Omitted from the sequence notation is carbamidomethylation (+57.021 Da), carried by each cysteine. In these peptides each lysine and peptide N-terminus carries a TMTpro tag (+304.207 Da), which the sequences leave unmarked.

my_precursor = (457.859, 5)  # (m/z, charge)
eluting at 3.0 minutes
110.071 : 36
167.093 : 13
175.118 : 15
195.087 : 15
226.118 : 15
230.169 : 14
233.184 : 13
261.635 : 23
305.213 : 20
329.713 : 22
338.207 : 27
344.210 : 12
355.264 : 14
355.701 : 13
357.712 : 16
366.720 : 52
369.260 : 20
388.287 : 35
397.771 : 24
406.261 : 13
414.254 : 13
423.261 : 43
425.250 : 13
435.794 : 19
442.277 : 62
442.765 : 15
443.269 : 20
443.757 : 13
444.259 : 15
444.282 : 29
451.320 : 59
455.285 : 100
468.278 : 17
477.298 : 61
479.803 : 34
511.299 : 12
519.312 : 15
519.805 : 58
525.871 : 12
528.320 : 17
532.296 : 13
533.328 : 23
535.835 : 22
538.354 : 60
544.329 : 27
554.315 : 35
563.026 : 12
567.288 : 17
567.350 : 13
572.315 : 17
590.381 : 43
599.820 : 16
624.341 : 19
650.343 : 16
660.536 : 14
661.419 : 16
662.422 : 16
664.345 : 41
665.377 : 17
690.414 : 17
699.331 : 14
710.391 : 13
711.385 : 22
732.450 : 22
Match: KGDECELLGHSK
ID confidence: 99%
Modified residues: only the fixed ones; Formula: C80[13C]21H168N20[15N]6O30S; Explained intensity: 45%; Bonds covered: 11 of 11; Source protein: Elongation factor Tu, mitochondrial (TUFM, P49411); Taxon: Homo sapiens; Observed mass: 2284.259 Da; Residues whose order the peaks leave open: none
Interpreted peaks: 110.071 [H immonium], 167.093 [internal-GH-CO], 195.087 [internal-GH], 305.213 [whole tag], 338.207 [y3²⁺], 357.712 [y4-H2O²⁺], 366.720 [y4²⁺], 369.260 [b1²⁺], 397.771 [b2²⁺], 414.254 [y5-H2O²⁺], 423.261 [y5²⁺], 451.320 [y1], 455.285 [b3²⁺], 479.803 [y6²⁺], 511.299 [b4-NH3²⁺], 519.805 [b4²⁺], 538.354 [y2], 544.329 [y7²⁺], 599.820 [b5²⁺], 624.341 [y8²⁺], 664.345 [b6²⁺]

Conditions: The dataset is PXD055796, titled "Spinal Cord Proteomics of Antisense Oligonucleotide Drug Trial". Sample: Homo sapiens. The sample: run type: fraction series; material: spinal cord tissue; extract: high-pH reversed-phase peptide fraction; fraction: 87. Protease: trypsin. Peptides were fragmented with HCD and the spectra were recorded on Orbitrap Astral.